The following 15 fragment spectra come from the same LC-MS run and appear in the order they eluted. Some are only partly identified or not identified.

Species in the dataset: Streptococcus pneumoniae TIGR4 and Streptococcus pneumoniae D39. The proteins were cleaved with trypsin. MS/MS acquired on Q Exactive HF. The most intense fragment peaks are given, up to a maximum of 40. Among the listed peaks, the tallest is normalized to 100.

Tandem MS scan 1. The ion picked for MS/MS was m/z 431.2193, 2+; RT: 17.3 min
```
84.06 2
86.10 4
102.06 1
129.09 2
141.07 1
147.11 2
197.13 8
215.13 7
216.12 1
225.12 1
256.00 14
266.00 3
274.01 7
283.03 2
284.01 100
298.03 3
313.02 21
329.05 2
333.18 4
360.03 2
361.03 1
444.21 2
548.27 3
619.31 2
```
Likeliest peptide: ELASQGEK
ID confidence: very likely, 90%
Other contenders: none
Monoisotopic mass: 860.4240 Da; Mass error: +0.1 ppm; Bond coverage: 4 of 7; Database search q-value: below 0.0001; Stretches of unproven order: E1-L2, S4-Q5, G6-E7
Peak assignments:
```
84.06 2 n/a
86.10 4 imm. L/I
102.06 1 a1
129.09 2 n/a
141.07 1 n/a
147.11 2 y1
197.13 8 n/a
215.13 7 n/a
216.12 1 n/a
225.12 1 b2-H2O
256.00 14 n/a
266.00 3 n/a
274.01 7 n/a
283.03 2 n/a
284.01 100 n/a
298.03 3 n/a
313.02 21 n/a
329.05 2 n/a
333.18 4 y3
360.03 2 n/a
361.03 1 n/a
444.21 2 y4-NH3
548.27 3 y5
619.31 2 y6
```

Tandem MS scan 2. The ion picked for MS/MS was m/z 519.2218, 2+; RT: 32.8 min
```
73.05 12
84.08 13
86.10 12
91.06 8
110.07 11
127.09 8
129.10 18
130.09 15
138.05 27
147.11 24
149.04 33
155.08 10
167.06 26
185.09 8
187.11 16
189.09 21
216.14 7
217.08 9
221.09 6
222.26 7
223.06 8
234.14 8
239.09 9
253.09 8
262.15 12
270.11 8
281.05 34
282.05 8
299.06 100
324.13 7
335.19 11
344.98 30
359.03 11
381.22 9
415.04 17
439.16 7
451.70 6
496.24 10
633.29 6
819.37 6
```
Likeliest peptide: AM[Oxidation]DAHDFSK
ID confidence: likely, 70%
Other contenders: AMDSHDFSK, long shot, 25%
Peak assignments, assuming the first:
```
73.05 12 n/a
84.08 13 imm. K-NH3
86.10 12 n/a
91.06 8 n/a
110.07 11 imm. H
127.09 8 n/a
129.10 18 y1-H2O
130.09 15 y1-NH3
138.05 27 n/a
147.11 24 y1
149.04 33 n/a
155.08 10 b2-CH4SO
167.06 26 n/a
185.09 8 n/a
187.11 16 n/a
189.09 21 n/a
216.14 7 y2-H2O
217.08 9 n/a
221.09 6 n/a
222.26 7 n/a
223.06 8 n/a
234.14 8 y2
239.09 9 n/a
253.09 8 n/a
262.15 12 n/a
270.11 8 b3-CH4SO
281.05 34 n/a
282.05 8 n/a
299.06 100 n/a
324.13 7 n/a
335.19 11 n/a
344.98 30 n/a
359.03 11 n/a
381.22 9 y3
415.04 17 n/a
439.16 7 n/a
451.70 6 n/a
496.24 10 y4
633.29 6 y5
819.37 6 y7
```

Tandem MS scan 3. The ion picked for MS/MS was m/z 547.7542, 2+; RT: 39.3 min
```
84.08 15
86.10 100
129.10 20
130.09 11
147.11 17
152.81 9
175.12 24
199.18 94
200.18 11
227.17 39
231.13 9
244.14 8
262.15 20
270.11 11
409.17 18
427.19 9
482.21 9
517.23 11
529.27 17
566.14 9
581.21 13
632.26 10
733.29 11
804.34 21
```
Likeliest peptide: LLATDGDM[Oxidation]DK
ID confidence: very likely, 90%
Other contenders: none
Monoisotopic mass: 1093.4961 Da; Mass error: -2.1 ppm; Bond coverage: 4 of 9; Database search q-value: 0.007; Stretches of unproven order: A3-D5, G6-D7, M8-D9
Peak assignments:
```
84.08 15 imm. K-NH3
86.10 100 imm. L/I
129.10 20 y1-H2O
130.09 11 y1-NH3
147.11 17 y1
152.81 9 n/a
175.12 24 n/a
199.18 94 a2
200.18 11 n/a
227.17 39 b2
231.13 9 n/a
244.14 8 n/a
262.15 20 n/a
270.11 11 n/a
409.17 18 y3
427.19 9 n/a
482.21 9 y9-H2O²⁺
517.23 11 y5-CH4SO
529.27 17 n/a
566.14 9 n/a
581.21 13 y5
632.26 10 n/a
733.29 11 n/a
804.34 21 n/a
```

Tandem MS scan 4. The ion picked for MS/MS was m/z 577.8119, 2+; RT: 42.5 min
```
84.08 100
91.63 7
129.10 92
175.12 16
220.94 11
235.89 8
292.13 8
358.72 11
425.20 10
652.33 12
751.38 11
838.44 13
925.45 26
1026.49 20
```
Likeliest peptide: KTSSVNIYSR
ID confidence: very likely, 90%
Other contenders: none
Monoisotopic mass: 1153.6091 Da; Mass error: +0.1 ppm; Bond coverage: 3 of 9; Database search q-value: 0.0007; Stretches of unproven order: K1-S3, S4-V5, N6-S9
Peak assignments:
```
84.08 100 imm. K-NH3
91.63 7 n/a
129.10 92 n/a
175.12 16 y1
220.94 11 n/a
235.89 8 n/a
292.13 8 n/a
358.72 11 n/a
425.20 10 n/a
652.33 12 y5
751.38 11 n/a
838.44 13 y7
925.45 26 n/a
1026.49 20 n/a
```

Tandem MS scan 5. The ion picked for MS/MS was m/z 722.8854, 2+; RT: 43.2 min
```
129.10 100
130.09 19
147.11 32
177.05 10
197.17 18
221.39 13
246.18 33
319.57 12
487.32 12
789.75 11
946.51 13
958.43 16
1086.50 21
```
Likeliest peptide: KIEQDQSEQIVK
ID confidence: very likely, 90%
Other contenders: none
Monoisotopic mass: 1443.7569 Da; Mass error: -0.5 ppm; Bond coverage: 4 of 11; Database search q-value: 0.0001; Stretches of unproven order: K1-E8
Peak assignments:
```
129.10 100 y1-H2O
130.09 19 y1-NH3
147.11 32 y1
177.05 10 n/a
197.17 18 n/a
221.39 13 n/a
246.18 33 y2
319.57 12 n/a
487.32 12 y4
789.75 11 n/a
946.51 13 n/a
958.43 16 b8
1086.50 21 b9
```

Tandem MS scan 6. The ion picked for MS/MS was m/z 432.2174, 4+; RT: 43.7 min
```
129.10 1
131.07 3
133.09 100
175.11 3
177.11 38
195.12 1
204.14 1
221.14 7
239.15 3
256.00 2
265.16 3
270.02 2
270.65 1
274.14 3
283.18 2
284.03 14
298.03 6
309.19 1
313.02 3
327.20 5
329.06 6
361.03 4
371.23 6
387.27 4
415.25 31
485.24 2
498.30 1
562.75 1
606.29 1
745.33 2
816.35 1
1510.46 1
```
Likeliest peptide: GRVDGMEAHGNSQIVR
ID confidence: very likely, 90%
Other contenders: none
Monoisotopic mass: 1724.8376 Da; Mass error: +1.6 ppm; Bond coverage: 5 of 15; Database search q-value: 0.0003; Stretches of unproven order: G1-G5, M6-E7, H9-N11, S12-Q13, I14-R16
Peak assignments:
```
129.10 1 n/a
131.07 3 n/a
133.09 100 n/a
175.11 3 n/a
177.11 38 n/a
195.12 1 n/a
204.14 1 n/a
221.14 7 n/a
239.15 3 n/a
256.00 2 n/a
265.16 3 n/a
270.02 2 n/a
270.65 1 n/a
274.14 3 n/a
283.18 2 n/a
284.03 14 n/a
298.03 6 n/a
309.19 1 n/a
313.02 3 n/a
327.20 5 n/a
329.06 6 n/a
361.03 4 n/a
371.23 6 n/a
387.27 4 y3
415.25 31 n/a
485.24 2 b5
498.30 1 y4-NH3
562.75 1 b11²⁺
606.29 1 n/a
745.33 2 b7
816.35 1 b8
1510.46 1 n/a
```

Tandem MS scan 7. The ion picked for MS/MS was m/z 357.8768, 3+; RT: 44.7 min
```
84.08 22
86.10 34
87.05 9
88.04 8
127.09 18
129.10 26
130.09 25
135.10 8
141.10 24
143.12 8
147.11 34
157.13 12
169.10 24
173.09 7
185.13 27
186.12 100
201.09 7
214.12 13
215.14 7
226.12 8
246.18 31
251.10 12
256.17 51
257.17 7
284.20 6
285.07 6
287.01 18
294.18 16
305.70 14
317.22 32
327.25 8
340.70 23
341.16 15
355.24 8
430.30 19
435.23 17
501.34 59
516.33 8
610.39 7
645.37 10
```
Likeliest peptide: LAEIEVNRK
ID confidence: near certain, 99%
Other contenders: none
Monoisotopic mass: 1070.6084 Da; Mass error: +0.2 ppm; Bond coverage: 4 of 8; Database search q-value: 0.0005; Stretches of unproven order: L1-A2, E3-I4, V6-R8
Peak assignments:
```
84.08 22 n/a
86.10 34 imm. L/I
87.05 9 n/a
88.04 8 n/a
127.09 18 n/a
129.10 26 n/a
130.09 25 n/a
135.10 8 n/a
141.10 24 n/a
143.12 8 n/a
147.11 34 y1
157.13 12 a2
169.10 24 n/a
173.09 7 n/a
185.13 27 b2
186.12 100 n/a
201.09 7 n/a
214.12 13 n/a
215.14 7 n/a
226.12 8 n/a
246.18 31 n/a
251.10 12 n/a
256.17 51 n/a
257.17 7 n/a
284.20 6 n/a
285.07 6 n/a
287.01 18 n/a
294.18 16 n/a
305.70 14 n/a
317.22 32 n/a
327.25 8 n/a
340.70 23 n/a
341.16 15 n/a
355.24 8 n/a
430.30 19 n/a
435.23 17 n/a
501.34 59 n/a
516.33 8 y4
610.39 7 n/a
645.37 10 y5
```

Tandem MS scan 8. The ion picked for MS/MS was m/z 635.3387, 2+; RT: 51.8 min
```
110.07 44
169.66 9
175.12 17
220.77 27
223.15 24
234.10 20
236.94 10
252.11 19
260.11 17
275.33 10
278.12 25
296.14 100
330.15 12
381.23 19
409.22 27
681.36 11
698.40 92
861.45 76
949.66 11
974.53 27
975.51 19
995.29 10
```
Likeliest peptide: GTHIYPGVNVGR
ID confidence: very likely, 90%
Other contenders: none
Monoisotopic mass: 1268.6626 Da; Mass error: +0.2 ppm; Bond coverage: 4 of 11; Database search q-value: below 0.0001; Stretches of unproven order: G1-H3, P6-G11
Peak assignments:
```
110.07 44 imm. H
169.66 9 n/a
175.12 17 y1
220.77 27 n/a
223.15 24 n/a
234.10 20 n/a
236.94 10 n/a
252.11 19 n/a
260.11 17 n/a
275.33 10 n/a
278.12 25 b3-H2O
296.14 100 b3
330.15 12 n/a
381.23 19 n/a
409.22 27 b4
681.36 11 y7-NH3
698.40 92 y7
861.45 76 y8
949.66 11 n/a
974.53 27 y9
975.51 19 n/a
995.29 10 n/a
```

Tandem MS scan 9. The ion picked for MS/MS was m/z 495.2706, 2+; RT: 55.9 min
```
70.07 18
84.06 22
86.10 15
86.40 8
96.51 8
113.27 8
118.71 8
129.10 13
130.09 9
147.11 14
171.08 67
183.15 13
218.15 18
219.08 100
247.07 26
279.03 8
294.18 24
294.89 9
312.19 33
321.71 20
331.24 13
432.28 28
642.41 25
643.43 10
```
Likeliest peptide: DMTPITIAK
ID confidence: near certain, 99%
Other contenders: none
Monoisotopic mass: 988.5263 Da; Mass error: +0.3 ppm; Bond coverage: 6 of 8; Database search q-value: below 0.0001; Stretches of unproven order: D1-M2, P4-I5
Peak assignments:
```
70.07 18 imm. P
84.06 22 n/a
86.10 15 imm. L/I
86.40 8 n/a
96.51 8 n/a
113.27 8 n/a
118.71 8 n/a
129.10 13 y1-H2O
130.09 9 y1-NH3
147.11 14 y1
171.08 67 n/a
183.15 13 n/a
218.15 18 y2
219.08 100 a2
247.07 26 b2
279.03 8 n/a
294.18 24 internal TPI-H2O
294.89 9 n/a
312.19 33 internal TPI
321.71 20 y6²⁺
331.24 13 y3
432.28 28 y4
642.41 25 y6
643.43 10 n/a
```

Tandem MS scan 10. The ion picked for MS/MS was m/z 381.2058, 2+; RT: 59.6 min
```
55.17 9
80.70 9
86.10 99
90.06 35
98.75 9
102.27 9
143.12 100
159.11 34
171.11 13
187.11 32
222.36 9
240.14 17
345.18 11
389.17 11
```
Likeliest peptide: GISVSDLA
ID confidence: very likely, 90%
Other contenders: none
Monoisotopic mass: 760.3967 Da; Mass error: +0.5 ppm; Bond coverage: 2 of 7; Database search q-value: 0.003; Stretches of unproven order: G1-I2, S3-L7
Peak assignments:
```
55.17 9 n/a
80.70 9 n/a
86.10 99 imm. L/I
90.06 35 y1
98.75 9 n/a
102.27 9 n/a
143.12 100 a2
159.11 34 internal SV-CO
171.11 13 b2
187.11 32 internal SV
222.36 9 n/a
240.14 17 b3-H2O
345.18 11 n/a
389.17 11 internal SVSD
```

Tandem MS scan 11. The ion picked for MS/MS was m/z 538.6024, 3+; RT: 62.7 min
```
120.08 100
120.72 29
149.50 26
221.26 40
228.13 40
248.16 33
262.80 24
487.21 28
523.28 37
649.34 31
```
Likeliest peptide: TNTDRVEQFFQTK
ID confidence: very likely, 90%
Other contenders: none
Monoisotopic mass: 1612.7845 Da; Mass error: +0.5 ppm; Bond coverage: 3 of 12; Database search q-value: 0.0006; Stretches of unproven order: T1-T3, D4-F9, F10-Q11, T12-K13
Peak assignments:
```
120.08 100 imm. F
120.72 29 n/a
149.50 26 n/a
221.26 40 n/a
228.13 40 n/a
248.16 33 y2
262.80 24 n/a
487.21 28 n/a
523.28 37 y4
649.34 31 y10²⁺
```

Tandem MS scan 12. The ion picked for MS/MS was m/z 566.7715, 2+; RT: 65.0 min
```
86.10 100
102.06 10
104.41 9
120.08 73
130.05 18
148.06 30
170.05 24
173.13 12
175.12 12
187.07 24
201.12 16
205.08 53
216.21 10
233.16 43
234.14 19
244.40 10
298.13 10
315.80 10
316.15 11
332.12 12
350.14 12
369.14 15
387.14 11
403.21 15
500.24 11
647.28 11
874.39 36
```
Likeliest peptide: EEQLDSLIGE
ID confidence: very likely, 90%
Other contenders: none
Monoisotopic mass: 1131.5295 Da; Mass error: -1.0 ppm; Bond coverage: 3 of 9; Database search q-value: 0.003; Stretches of unproven order: E1-L4, D5-I8
Peak assignments:
```
86.10 100 imm. L/I
102.06 10 a1
104.41 9 n/a
120.08 73 n/a
130.05 18 y1-H2O
148.06 30 y1
170.05 24 n/a
173.13 12 internal SL-CO
175.12 12 n/a
187.07 24 y2-H2O
201.12 16 internal SL
205.08 53 y2
216.21 10 n/a
233.16 43 n/a
234.14 19 n/a
244.40 10 n/a
298.13 10 n/a
315.80 10 n/a
316.15 11 n/a
332.12 12 n/a
350.14 12 n/a
369.14 15 b3-H2O
387.14 11 n/a
403.21 15 n/a
500.24 11 b4
647.28 11 n/a
874.39 36 n/a
```

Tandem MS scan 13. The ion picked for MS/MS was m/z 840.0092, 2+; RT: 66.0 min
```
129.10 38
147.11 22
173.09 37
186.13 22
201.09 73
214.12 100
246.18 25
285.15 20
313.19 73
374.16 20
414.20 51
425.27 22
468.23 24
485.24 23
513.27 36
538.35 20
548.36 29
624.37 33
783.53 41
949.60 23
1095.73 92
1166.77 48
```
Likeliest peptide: AEVNVAPSKPITILVK
ID confidence: very likely, 90%
Other contenders: none
Monoisotopic mass: 1678.0029 Da; Mass error: +0.6 ppm; Bond coverage: 7 of 15; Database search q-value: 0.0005; Stretches of unproven order: A1-E2, V3-N4, P7-K9, P10-L14
Peak assignments:
```
129.10 38 y1-H2O
147.11 22 y1
173.09 37 a2
186.13 22 internal VN-CO
201.09 73 b2
214.12 100 internal VN
246.18 25 y2
285.15 20 n/a
313.19 73 internal VNV
374.16 20 n/a
414.20 51 b4
425.27 22 internal PITI
468.23 24 n/a
485.24 23 n/a
513.27 36 b5
538.35 20 n/a
548.36 29 y10²⁺
624.37 33 internal PSKPIT
783.53 41 y7
949.60 23 n/a
1095.73 92 y10
1166.77 48 y11
```

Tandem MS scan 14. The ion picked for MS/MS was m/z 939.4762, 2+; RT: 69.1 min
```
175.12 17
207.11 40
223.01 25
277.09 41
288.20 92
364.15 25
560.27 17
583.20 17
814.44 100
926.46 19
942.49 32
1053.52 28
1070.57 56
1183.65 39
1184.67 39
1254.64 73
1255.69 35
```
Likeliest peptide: SFEM[Oxidation]IALQQPVSQDLR
ID confidence: very likely, 90%
Other contenders: none
Monoisotopic mass: 1876.9353 Da; Mass error: +1.4 ppm; Bond coverage: 7 of 15; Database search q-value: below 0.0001; Stretches of unproven order: S1-E3, M4-A6, P10-D14
Peak assignments:
```
175.12 17 y1
207.11 40 a2
223.01 25 n/a
277.09 41 internal EM[Oxidation]
288.20 92 y2
364.15 25 b3
560.27 17 b5-CH4SO
583.20 17 n/a
814.44 100 y7
926.46 19 n/a
942.49 32 y8
1053.52 28 y9-NH3
1070.57 56 y9
1183.65 39 y10
1184.67 39 n/a
1254.64 73 n/a
1255.69 35 n/a
```

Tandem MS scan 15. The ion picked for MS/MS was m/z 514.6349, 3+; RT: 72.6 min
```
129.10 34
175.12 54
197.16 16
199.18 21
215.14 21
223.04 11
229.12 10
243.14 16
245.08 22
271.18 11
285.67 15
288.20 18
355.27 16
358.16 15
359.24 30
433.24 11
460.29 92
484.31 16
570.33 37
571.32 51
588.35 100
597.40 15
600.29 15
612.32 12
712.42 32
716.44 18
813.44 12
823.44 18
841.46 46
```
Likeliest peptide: KLLELDEIQTAIR
ID confidence: near certain, 99%
Other contenders: none
Monoisotopic mass: 1540.8825 Da; Mass error: +0.3 ppm; Bond coverage: 10 of 12; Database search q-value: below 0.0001; Stretches of unproven order: K1-L3
Peak assignments:
```
129.10 34 n/a
175.12 54 y1
197.16 16 n/a
199.18 21 n/a
215.14 21 internal LE-CO
223.04 11 n/a
229.12 10 n/a
243.14 16 internal LE
245.08 22 internal DE
271.18 11 y2-NH3
285.67 15 y5-H2O²⁺
288.20 18 y2
355.27 16 b3
358.16 15 internal ELD
359.24 30 y3
433.24 11 n/a
460.29 92 y4
484.31 16 b4
570.33 37 y5-H2O
571.32 51 y5-NH3
588.35 100 y5
597.40 15 b5
600.29 15 n/a
612.32 12 n/a
712.42 32 b6
716.44 18 n/a
813.44 12 y7-NH3
823.44 18 b7-H2O
841.46 46 b7
```